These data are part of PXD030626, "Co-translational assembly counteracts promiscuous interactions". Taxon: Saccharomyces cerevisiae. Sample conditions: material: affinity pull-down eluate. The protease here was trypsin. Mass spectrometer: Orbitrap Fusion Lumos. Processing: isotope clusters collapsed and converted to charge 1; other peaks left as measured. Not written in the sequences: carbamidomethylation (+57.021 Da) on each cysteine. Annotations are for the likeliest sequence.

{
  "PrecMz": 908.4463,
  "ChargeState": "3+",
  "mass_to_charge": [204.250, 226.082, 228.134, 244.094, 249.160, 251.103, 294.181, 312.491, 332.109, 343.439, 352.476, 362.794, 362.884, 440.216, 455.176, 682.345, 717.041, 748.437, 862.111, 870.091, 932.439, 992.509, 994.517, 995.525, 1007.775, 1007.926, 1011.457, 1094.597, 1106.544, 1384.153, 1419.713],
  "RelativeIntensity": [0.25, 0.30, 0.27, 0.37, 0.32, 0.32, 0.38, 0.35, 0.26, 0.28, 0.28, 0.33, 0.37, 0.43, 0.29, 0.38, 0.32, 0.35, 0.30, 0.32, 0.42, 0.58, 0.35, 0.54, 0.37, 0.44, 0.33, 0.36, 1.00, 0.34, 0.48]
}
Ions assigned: 249.160: a2 | 294.181: y2 | 748.437: y6 | 932.439: b8 | 992.509: y8 | 1106.544: y9 | 1419.713: y12
Best hit: IYDPSLNEMQIAELNDELNNLFK (fairly high)
Mods: none | Share of listed intensity explained: 30% | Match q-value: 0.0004 | Source protein: Pre-mRNA-splicing factor ISY1 (ISY1, P21374) | Measured neutral mass: 2722.317 Da